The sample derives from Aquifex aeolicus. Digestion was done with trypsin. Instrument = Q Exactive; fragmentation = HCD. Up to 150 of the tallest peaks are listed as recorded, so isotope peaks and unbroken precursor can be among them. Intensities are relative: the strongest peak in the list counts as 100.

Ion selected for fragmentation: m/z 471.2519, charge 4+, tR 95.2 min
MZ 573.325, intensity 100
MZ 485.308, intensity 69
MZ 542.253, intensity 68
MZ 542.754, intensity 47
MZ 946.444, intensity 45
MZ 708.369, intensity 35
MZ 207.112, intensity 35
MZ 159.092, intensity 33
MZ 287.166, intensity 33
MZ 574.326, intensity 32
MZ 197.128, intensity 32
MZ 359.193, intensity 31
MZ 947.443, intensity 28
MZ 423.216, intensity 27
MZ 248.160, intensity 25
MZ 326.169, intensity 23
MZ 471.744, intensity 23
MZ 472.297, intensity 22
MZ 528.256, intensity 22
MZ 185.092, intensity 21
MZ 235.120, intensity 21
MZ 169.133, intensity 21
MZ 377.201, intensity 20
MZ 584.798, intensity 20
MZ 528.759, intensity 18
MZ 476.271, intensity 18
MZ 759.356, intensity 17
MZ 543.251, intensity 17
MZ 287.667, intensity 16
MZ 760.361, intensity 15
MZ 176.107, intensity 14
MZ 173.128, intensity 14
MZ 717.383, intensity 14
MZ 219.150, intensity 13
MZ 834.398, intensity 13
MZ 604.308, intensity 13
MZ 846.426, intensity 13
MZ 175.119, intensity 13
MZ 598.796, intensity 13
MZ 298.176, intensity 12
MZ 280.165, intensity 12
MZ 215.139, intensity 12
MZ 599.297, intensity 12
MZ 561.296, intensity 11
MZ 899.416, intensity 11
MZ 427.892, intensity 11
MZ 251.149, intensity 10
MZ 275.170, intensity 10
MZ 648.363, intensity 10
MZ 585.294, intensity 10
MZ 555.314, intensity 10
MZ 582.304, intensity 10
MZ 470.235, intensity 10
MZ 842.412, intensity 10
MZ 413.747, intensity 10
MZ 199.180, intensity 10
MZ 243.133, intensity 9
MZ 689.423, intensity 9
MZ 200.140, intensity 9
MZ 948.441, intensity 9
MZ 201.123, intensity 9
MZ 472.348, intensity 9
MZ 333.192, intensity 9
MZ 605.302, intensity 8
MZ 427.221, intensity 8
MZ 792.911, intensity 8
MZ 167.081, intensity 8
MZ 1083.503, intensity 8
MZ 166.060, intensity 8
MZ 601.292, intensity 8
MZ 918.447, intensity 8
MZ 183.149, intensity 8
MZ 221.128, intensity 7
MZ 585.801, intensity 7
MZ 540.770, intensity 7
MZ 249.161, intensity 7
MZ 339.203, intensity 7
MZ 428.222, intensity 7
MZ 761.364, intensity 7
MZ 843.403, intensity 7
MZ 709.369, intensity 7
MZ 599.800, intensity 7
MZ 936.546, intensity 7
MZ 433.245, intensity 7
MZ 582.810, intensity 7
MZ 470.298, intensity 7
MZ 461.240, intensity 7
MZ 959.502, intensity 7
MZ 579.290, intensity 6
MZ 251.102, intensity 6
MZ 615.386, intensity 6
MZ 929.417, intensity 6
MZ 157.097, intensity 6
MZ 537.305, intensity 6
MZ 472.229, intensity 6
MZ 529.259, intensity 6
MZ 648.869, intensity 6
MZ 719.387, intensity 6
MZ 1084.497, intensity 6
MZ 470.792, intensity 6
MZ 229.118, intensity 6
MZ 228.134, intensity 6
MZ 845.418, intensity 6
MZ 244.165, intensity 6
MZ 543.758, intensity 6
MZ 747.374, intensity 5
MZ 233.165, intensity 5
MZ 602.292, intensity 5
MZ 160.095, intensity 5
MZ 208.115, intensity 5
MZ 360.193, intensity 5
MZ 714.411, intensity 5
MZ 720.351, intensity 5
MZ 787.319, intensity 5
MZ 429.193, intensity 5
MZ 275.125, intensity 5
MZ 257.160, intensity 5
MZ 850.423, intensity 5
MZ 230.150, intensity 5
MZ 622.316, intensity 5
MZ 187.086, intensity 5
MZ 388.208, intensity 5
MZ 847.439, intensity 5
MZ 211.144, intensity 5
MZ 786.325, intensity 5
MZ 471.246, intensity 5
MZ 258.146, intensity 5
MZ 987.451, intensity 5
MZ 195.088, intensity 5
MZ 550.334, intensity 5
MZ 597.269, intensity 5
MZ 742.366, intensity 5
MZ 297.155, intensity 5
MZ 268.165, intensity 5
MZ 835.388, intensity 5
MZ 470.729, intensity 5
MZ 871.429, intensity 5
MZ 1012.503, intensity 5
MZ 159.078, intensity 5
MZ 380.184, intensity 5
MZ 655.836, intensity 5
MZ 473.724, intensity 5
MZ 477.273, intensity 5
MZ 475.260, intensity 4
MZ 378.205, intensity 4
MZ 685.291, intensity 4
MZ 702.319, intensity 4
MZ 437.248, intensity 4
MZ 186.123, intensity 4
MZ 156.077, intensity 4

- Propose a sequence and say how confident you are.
  PSIYNAYHHIIPVETK
How sure: firm
Other possibilities: none close

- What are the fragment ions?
  157.097 a2, 167.081 b2-H2O, 185.092 b2, 230.150 y2-H2O, 248.160 y2, 249.161 y2 M+1, 280.165 b3-H2O, 287.166 y5^2, 287.667 y5^2 M+1, 298.176 b3, 326.169 int(PVE), 359.193 y3-H2O, 360.193 y3-H2O M+1, 377.201 y3, 378.205 y3 M+1, 388.208 int(HHI), 427.221 int(PVET), 433.245 a4, 461.240 b4, 473.724 b8^2, 476.271 y4, 477.273 y4 M+1, 537.305 y9^2, 542.253 b9^2, 542.754 b9^2 M+1, 543.251 b9^2 M+2, 543.758 b9^2 M+3, 555.314 y5-H2O, 573.325 y5, 574.326 y5 M+1, 598.796 b10^2, 599.297 b10^2 M+1, 599.800 b10^2 M+2, 792.911 y13^2, 918.447 a8, 929.417 b8-NH3, 936.546 y8, 946.444 b8, 947.443 b8 M+1, 948.441 b8 M+2, 1083.503 b9, 1084.497 b9 M+1

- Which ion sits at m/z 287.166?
  The ion at m/z 287.166 is y5^2, corresponding to the last 5 residues (PVETK), charge 2+.

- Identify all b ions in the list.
  b2, b3, b4, b8, b9 and b10.

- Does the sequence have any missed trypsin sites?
  Zero missed sites.